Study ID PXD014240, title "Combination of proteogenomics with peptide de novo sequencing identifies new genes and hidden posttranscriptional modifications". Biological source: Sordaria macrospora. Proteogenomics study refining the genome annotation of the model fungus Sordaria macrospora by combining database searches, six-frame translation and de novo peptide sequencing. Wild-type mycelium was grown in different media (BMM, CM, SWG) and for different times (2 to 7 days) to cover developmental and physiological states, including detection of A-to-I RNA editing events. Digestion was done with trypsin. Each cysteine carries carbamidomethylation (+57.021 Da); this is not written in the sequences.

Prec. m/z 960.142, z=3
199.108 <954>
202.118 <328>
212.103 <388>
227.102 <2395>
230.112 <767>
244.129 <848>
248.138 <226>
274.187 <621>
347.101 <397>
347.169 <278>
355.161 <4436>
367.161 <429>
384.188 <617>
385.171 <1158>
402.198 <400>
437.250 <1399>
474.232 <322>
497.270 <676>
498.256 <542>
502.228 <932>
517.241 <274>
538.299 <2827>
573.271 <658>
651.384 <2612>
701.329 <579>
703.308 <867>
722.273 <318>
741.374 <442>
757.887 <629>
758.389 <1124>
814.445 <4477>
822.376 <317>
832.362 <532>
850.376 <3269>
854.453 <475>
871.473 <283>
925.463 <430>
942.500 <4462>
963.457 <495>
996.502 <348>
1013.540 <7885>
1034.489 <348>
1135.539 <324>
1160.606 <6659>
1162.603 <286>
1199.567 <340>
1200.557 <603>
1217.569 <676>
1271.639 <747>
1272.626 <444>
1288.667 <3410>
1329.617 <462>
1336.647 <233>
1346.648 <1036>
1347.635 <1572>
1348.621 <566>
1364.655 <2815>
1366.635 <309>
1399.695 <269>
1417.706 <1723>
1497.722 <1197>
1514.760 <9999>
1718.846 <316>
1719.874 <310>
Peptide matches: {"QTTAIKDLCEGFPEQFAQYLTYVR": "99%"}
Modified residues: only the fixed ones; Formula: C130H196N32O40S; Matched intensity: 87%; Bond coverage: 15 of 23; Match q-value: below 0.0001; Protein match: non-specific serine/threonine protein kinase (SMACR_06180, A0A8S8ZRN2); Protein positions: 240-263; Observed mass: 2877.404 Da; Order not shown by the fragments: Q1-T2, T3-A4, I5-E10, V23-R24
Ions assigned:
199.108 <954> (int. PE-CO)
202.118 <328> (a2)
212.103 <388> (b2-H2O)
227.102 <2395> (int. PE)
230.112 <767> (b2)
244.129 <848> (int. KD)
248.138 <226> (?)
274.187 <621> (y2)
347.101 <397> (int. CEG)
347.169 <278> (int. QFA)
355.161 <4436> (int. PEQ)
367.161 <429> (?)
384.188 <617> (b4-H2O)
385.171 <1158> (b4-NH3)
402.198 <400> (b4)
437.250 <1399> (y3)
474.232 <322> (?)
497.270 <676> (b5-H2O)
498.256 <542> (b5-NH3)
502.228 <932> (int. FPEQ)
517.241 <274> (int. KDLC)
538.299 <2827> (y4)
573.271 <658> (?)
651.384 <2612> (y5)
701.329 <579> (int. PEQFAQ)
703.308 <867> (?)
722.273 <318> (?)
741.374 <442> (b7-NH3)
757.887 <629> (y12^2+)
758.389 <1124> (y12^2+ iso1)
814.445 <4477> (y6)
822.376 <317> (?)
832.362 <532> (?)
850.376 <3269> (?)
854.453 <475> (b8-NH3)
871.473 <283> (?)
925.463 <430> (y7-NH3)
942.500 <4462> (y7)
963.457 <495> (?)
996.502 <348> (y8-NH3)
1013.540 <7885> (y8)
1034.489 <348> (?)
1135.539 <324> (?)
1160.606 <6659> (y9)
1162.603 <286> (?)
1199.567 <340> (b11-H2O)
1200.557 <603> (b11-NH3)
1217.569 <676> (b11)
1271.639 <747> (y10-NH3)
1272.626 <444> (?)
1288.667 <3410> (y10)
1329.617 <462> (?)
1336.647 <233> (a12)
1346.648 <1036> (b12-H2O)
1347.635 <1572> (b12-NH3)
1348.621 <566> (?)
1364.655 <2815> (b12)
1366.635 <309> (?)
1399.695 <269> (y11-H2O)
1417.706 <1723> (y11)
1497.722 <1197> (y12-NH3)
1514.760 <9999> (y12)
1718.846 <316> (y14)
1719.874 <310> (?)